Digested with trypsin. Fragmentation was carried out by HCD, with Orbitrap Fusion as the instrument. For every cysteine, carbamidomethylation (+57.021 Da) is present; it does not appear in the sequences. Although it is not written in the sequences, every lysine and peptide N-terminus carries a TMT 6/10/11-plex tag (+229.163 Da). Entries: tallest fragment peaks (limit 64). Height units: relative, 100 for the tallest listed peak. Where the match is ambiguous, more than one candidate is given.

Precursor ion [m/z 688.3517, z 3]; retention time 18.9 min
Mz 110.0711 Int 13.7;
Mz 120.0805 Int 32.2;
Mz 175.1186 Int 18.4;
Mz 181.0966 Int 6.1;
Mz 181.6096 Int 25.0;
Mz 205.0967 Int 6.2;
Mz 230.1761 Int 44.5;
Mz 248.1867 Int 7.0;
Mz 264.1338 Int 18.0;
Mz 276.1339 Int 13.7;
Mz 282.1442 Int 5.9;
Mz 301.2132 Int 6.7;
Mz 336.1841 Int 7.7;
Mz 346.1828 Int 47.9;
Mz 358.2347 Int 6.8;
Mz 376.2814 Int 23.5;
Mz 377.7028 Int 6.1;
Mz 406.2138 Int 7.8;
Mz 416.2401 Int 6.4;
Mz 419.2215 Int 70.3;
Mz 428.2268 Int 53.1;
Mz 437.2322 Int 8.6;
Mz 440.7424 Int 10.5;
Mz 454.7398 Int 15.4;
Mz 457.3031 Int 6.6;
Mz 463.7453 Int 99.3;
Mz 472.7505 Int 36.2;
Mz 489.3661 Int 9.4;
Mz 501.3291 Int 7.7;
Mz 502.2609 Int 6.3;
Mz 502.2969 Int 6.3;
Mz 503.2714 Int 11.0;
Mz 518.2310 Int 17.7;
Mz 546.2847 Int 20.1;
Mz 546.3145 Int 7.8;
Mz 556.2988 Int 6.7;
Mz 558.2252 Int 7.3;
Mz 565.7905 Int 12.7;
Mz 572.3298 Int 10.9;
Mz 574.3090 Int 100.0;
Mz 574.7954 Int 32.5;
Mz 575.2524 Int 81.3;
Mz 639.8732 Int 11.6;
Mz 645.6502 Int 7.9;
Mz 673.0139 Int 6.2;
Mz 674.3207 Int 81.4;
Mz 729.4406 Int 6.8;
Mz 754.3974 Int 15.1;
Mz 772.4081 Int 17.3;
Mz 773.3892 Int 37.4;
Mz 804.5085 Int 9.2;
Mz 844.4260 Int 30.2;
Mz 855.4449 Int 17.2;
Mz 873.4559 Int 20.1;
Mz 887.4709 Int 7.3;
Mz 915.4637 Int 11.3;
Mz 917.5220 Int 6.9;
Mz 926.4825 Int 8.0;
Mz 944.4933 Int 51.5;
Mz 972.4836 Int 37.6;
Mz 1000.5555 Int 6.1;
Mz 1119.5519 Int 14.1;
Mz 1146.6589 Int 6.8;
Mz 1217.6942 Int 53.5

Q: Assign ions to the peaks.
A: imm F = 120.0805 | y(1) = 175.1186 | int. FG = 205.0967 | int. AFG = 276.1339 | y(3) = 346.1828 | y(5) = 518.2310 | y(6)-NH3 = 558.2252 | y(6) = 575.2524 | y(7) = 674.3207 | b(6)-H2O = 754.3974 | b(6) = 772.4081 | y(8) = 773.3892 | y(9) = 844.4260 | b(7)-H2O = 855.4449 | b(7) = 873.4559 | y(10) = 915.4637 | b(8)-H2O = 926.4825 | b(8) = 944.4933 | y(11) = 972.4836 | y(12) = 1119.5519

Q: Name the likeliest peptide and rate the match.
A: GESAPTTAFGAAVVGGDNGR
Match probability: 99%

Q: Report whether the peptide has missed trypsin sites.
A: None.